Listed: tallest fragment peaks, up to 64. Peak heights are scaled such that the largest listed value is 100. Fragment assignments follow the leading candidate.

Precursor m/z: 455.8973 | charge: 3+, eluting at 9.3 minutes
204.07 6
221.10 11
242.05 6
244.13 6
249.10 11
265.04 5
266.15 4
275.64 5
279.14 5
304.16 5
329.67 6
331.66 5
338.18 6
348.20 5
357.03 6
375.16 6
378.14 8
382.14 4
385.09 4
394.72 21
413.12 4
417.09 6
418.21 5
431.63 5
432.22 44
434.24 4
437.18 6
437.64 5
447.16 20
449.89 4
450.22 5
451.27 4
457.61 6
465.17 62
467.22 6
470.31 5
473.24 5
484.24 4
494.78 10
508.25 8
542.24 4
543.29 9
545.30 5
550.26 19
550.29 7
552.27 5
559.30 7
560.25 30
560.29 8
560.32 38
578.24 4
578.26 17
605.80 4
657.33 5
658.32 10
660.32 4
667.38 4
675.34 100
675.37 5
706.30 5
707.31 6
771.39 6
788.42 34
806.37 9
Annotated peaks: 221.10 a2; 244.13 DK internal; 249.10 b2; 304.16 y2; 329.67 y5-NH3++; 338.18 y5++; 378.14 b3; 394.72 y6++; 432.22 y3; 437.18 a4; 447.16 b4-H2O; 449.89 parent-H2O+++; 450.22 parent-NH3+++; 465.17 b4; 494.78 y8++; 543.29 y4-NH3; 550.26 a5; 550.29 y9-H2O++; 559.30 y9++; 560.25 b5-H2O; 560.32 y4; 578.26 b5; 657.33 y5-H2O; 658.32 y5-NH3; 675.34 y5; 771.39 y6-NH3; 788.42 y6; 806.37 b7
Candidates:
  [Glu->pyro-Glu]-EHESLLDKQER | 0.70
Precursor neutral mass: 1364.670 Da

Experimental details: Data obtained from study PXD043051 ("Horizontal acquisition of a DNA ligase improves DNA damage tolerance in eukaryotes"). The sample analysed here came from Adineta vaga. Conditions of this sample: material: whole animal soluble protein extract. Proteins were cut into peptides with trypsin. Instrument: timsTOF Pro.